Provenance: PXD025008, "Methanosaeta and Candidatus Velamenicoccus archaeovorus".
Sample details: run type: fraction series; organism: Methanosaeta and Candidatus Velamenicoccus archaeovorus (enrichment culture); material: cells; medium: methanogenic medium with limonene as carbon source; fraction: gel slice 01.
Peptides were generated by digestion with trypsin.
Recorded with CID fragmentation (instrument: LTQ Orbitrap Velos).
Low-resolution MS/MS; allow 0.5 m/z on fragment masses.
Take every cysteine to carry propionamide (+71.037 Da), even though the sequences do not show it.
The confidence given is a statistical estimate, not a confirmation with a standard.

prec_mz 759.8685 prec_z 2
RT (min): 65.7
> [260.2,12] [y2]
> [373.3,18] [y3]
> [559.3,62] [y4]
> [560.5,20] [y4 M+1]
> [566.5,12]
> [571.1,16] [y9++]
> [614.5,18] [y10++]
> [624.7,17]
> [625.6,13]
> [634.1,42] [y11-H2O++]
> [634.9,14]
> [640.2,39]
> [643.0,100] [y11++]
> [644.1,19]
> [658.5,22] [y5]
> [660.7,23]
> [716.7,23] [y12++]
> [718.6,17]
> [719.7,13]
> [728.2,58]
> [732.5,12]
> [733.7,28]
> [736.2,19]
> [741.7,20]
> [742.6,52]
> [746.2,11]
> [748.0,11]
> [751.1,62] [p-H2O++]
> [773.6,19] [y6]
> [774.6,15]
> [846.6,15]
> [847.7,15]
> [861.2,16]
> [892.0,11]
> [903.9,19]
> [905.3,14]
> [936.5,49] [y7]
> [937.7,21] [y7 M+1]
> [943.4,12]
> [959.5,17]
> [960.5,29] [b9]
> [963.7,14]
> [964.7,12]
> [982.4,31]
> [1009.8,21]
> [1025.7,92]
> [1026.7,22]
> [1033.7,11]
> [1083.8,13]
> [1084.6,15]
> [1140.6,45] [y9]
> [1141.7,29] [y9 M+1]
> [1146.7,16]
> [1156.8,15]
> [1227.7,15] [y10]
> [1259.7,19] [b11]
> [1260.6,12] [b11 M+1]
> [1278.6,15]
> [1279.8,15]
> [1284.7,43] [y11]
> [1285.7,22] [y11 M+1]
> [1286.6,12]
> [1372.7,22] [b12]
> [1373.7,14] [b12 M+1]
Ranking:
- SFGSGM[+15.9949]YDVWLLK | 99%
Intensity explained: 47%; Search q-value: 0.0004